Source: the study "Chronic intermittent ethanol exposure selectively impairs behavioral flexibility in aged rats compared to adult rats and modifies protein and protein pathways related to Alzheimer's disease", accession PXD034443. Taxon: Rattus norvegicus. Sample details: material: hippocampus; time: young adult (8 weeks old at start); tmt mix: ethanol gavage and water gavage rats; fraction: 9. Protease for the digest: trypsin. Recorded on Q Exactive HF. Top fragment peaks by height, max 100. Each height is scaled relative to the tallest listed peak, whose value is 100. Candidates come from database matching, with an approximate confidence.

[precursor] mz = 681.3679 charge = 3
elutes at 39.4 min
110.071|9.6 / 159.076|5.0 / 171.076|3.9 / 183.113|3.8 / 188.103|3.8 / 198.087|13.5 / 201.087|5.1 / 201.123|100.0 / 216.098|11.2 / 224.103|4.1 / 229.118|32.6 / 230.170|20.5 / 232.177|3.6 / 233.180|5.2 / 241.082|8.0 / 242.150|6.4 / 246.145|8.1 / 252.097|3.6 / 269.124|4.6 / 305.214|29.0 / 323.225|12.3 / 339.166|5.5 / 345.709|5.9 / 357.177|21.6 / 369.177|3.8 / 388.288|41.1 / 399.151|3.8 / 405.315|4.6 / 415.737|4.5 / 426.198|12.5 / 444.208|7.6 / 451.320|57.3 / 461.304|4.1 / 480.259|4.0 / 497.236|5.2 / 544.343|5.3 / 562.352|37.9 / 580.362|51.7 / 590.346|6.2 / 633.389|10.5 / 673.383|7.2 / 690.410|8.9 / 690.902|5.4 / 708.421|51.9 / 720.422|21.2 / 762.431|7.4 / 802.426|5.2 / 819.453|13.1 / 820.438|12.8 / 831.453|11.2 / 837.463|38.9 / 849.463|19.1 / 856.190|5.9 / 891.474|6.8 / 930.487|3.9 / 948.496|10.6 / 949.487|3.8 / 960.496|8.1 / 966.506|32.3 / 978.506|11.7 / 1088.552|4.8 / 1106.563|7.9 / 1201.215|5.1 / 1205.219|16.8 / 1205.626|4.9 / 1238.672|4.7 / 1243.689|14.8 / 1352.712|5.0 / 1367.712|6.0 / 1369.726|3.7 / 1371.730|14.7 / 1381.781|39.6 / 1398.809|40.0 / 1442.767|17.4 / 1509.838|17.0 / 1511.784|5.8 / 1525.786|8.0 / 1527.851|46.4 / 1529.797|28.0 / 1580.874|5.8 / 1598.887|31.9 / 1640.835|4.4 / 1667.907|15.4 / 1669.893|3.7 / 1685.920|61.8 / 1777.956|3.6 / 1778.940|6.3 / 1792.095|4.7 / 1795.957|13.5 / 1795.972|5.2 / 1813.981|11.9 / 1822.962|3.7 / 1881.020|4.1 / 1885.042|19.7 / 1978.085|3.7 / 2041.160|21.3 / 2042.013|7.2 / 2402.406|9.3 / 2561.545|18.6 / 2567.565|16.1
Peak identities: 451.320 (y1), 580.362 (y2), 708.421 (y3), 837.463 (y4), 966.506 (y5), 1398.809 (y6), 1527.851 (y7), 1598.887 (y8), 1685.920 (y9), 1813.981 (y10), 229.118 (b2), 357.177 (b3), 444.208 (b4), 1205.626 (b8), 562.352 (y2-18), 690.410 (y3-18), 345.709 (y3-18^2+), 819.453 (y4-18), 820.438 (y4-17), 948.496 (y5-18), 949.487 (y5-17), 1381.781 (y6-17), 690.902 (y6-18^2+), 1509.838 (y7-18), 1580.874 (y8-18), 1667.907 (y9-18), 1795.972 (y10-18), 339.166 (b3-18), 426.198 (b4-18), 497.236 (b5-18), 201.123 (a2), 159.076 (int SA), 188.103 (int QS-28), 198.087 (int QS-18), 201.087 (int AE), 216.098 (int QS), 242.150 (int LQ), 633.389 (int AEK(tmtpro)), 720.422 (int SAEK(tmtpro)), 762.431 (int AEK(tmtpro)E), 305.214 (whole tag)
First choice: DLQSAEK(tmtpro)EEQEK(tmtpro)
Estimated confidence: 0.99
Lower-ranked matches: n/a
Molecular formula: C74[13C]14H146N18[15N]4O32; Monoisotopic mass: 2041.0825 Da; Mass error: -0.3 ppm; Cleavages seen: 10 of 11; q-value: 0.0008; From protein: Synaptotagmin-1 (Syt1, P21707); Precursor neutral mass: 2041.082 Da